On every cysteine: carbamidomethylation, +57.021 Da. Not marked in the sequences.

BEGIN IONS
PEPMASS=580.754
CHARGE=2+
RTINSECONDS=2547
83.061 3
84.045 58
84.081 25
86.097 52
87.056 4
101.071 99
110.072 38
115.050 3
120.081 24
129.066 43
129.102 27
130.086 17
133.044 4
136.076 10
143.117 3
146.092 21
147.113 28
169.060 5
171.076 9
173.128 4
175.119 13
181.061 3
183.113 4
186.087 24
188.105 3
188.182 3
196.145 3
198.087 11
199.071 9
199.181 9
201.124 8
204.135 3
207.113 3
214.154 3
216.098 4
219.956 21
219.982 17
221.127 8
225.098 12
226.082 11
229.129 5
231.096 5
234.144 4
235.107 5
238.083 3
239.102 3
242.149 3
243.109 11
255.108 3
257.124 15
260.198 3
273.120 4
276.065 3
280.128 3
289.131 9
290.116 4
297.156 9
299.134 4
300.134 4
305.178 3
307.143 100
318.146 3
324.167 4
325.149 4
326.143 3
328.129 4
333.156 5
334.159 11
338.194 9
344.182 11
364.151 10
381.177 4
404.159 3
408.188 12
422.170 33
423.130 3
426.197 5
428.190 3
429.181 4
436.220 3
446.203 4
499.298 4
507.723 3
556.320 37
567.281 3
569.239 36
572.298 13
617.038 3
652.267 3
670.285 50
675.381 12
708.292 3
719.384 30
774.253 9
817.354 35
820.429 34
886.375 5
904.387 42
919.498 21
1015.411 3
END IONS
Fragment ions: 84.05 is immonium Q-NH3, 84.08 is immonium K-NH3, 101.07 is a(2), 120.08 is immonium F, 129.07 is b(2), 129.10 is y(1)-H2O, 130.09 is y(1)-NH3, 133.04 is immonium C(cam), 147.11 is y(1), 186.09 is internal GQ, 188.11 is internal QS-CO, 198.09 is internal QS-H2O, 207.11 is internal SF-CO, 216.10 is internal QS, 229.13 is a(3), 235.11 is internal SF, 255.11 is internal GQS-H2O, 257.12 is b(3), 273.12 is internal GQS, 276.07 is internal DC, 289.13 is y(2)-H2O, 290.12 is y(2)-NH3, 307.14 is y(2), 326.14 is b(4)-H2O, 364.15 is internal TFD, 404.16 is y(3)-H2O, 422.17 is y(3), 423.13 is internal FDC, 507.72 is y(8)-H2O 2+, 569.24 is y(4), 670.29 is y(5), 817.35 is y(6), 886.38 is y(7)-H2O, 904.39 is y(7), 1015.41 is y(8)-NH3
Plausible peptides: {"AGQSFTFDCK": "secure, 99%"}
Modifications: only the fixed ones
Elemental formula: C50H73N13O17S
Calculated mass: 1159.4968 Da
Intensity explained: 56%
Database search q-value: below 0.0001
Protein: Bent, isoform F (bt, D1YSG0)
Residues: 4993-5002
Organism: Drosophila melanogaster
Measured neutral mass: 1159.493 Da

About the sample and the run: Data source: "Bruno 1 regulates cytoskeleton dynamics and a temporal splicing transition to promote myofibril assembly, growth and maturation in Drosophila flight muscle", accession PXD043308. The sample was taken from Drosophila melanogaster. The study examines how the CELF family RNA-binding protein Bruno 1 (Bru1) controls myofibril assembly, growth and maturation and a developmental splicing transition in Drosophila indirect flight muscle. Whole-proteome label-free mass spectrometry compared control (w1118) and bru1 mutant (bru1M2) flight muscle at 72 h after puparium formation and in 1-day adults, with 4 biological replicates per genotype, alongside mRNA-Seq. Recorded for this sample: material: flight muscle. Enzyme used for proteolysis: trypsin. Mass spectrometer: Q Exactive HF. Fragmentation method: HCD.